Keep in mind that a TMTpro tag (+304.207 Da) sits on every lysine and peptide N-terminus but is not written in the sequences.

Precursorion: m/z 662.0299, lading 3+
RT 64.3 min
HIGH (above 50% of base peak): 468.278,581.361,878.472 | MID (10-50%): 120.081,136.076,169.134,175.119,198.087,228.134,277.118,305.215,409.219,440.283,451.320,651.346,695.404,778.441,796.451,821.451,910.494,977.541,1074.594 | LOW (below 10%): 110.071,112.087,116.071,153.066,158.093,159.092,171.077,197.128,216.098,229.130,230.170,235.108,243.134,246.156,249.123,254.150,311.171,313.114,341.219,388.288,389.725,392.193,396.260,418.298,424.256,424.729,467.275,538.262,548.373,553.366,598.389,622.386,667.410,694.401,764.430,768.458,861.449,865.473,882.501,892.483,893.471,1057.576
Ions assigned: 175.12 (y1 +R), 246.16 (y2 +A), 409.22 (y3 +Y), 538.26 (y4 +E), 651.35 (y5 +L), 764.43 (y6 +L), 821.45 (y7 +G), 878.47 (y8 +G), 977.54 (y9 +V), 1074.59 (y10 +P), 468.28 (b1 +Y), 581.36 (b2 +L), 695.40 (b3 +N), 796.45 (b4 +T), 910.49 (b5 +N), 158.09 (y1-NH3), 229.13 (y2-NH3), 392.19 (y3-NH3), 861.45 (y8-NH3), 1057.58 (y10-NH3), 778.44 (b4-H2O), 892.48 (b5-H2O), 893.47 (b5-NH3), 440.28 (a1), 553.37 (a2), 667.41 (a3), 768.46 (a4), 882.50 (a5), 169.13 (internal PV-CO), 197.13 (internal PV), 198.09 (internal NT-H2O), 216.10 (internal NT), 228.13 (internal LN), 235.11 (internal YA), 243.13 (internal LE), 254.15 (internal PVG), 311.17 (internal NPV), 341.22 (internal GGLL), 424.26 (internal PVGGL), 112.09 (Imm-R-NH3), 136.08 (Imm-Y), 305.22 (cleaved tag)
Possible sequences:
#1 YLNTNPVGGLLEYAR (very high)
PTMs: only the fixed ones
Chemical formula: C84[13C]7H143N21[15N]2O26
Monoisotopic mass: 1983.0750 Da
Share of listed intensity explained: 84%
Protein: Double-stranded RNA-specific adenosine deaminase (ADAR, P55265)
Residues: 722-736
Protein's organism: Homo sapiens
Order not fixed by the main ion series: none

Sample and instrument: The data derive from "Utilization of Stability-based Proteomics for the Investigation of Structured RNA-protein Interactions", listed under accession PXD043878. The sample was taken from Homo sapiens. Conditions of this sample: strain: LNCaP; material: nuclear lysate. Proteins were proteolysed with trypsin. Measured on Orbitrap Exploris 480 (HCD).